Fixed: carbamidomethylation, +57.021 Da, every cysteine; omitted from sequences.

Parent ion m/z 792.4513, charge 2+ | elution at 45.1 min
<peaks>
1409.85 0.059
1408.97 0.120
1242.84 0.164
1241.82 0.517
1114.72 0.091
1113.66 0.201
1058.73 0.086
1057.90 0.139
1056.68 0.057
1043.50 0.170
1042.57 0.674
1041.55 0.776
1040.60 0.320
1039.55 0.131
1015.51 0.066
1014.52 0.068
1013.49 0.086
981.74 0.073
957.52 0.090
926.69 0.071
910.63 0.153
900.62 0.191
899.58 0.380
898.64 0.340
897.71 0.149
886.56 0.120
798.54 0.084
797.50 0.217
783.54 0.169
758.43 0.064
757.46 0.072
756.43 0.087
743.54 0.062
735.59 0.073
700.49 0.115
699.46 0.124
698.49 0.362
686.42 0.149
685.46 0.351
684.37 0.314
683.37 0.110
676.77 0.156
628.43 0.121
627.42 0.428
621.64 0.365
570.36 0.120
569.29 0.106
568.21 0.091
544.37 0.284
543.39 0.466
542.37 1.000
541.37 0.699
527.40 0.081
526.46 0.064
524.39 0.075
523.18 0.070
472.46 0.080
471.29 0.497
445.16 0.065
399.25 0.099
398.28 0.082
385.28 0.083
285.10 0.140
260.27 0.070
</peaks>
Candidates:
#1 DVQPYALVAGVPAKR [almost certain, 99%]
Modified residues: none; Chemical formula: C72H118N20O20; Error: +3.1 ppm; Matched intensity: 35%; Cleavages seen: 10 of 14; Protein match: Acetylglucosamine-1-phosphate uridylyltransferase (H641_03647, U1FDF3); Position in protein: 145-159; Neutral mass: 1582.888 Da
Matched peaks:
- 399.25: y8(2+)
- 471.29: y4
- 472.46: y4 iso1
- 570.36: y5
- 621.64: y12(2+)
- 627.42: y6
- 628.43: y6 iso1
- 685.46: y13(2+)
- 698.49: y7
- 699.46: y7 iso1
- 783.54: p-H2O(2+)
- 797.50: y8
- 798.54: y8 iso1
- 886.56: b8
- 910.63: y9
- 957.52: b9
- 981.74: y10
- 1014.52: b10
- 1113.66: b11
- 1114.72: b11 iso1
- 1241.82: y12
- 1242.84: y12 iso1
- 1409.85: b14

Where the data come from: This one is from Cutibacterium granulosum DSM 20700. Enzyme: trypsin. Instrument: Orbitrap Fusion Lumos (fragmentation by CID). Fragments were measured at unit resolution, so match them within 0.5 m/z.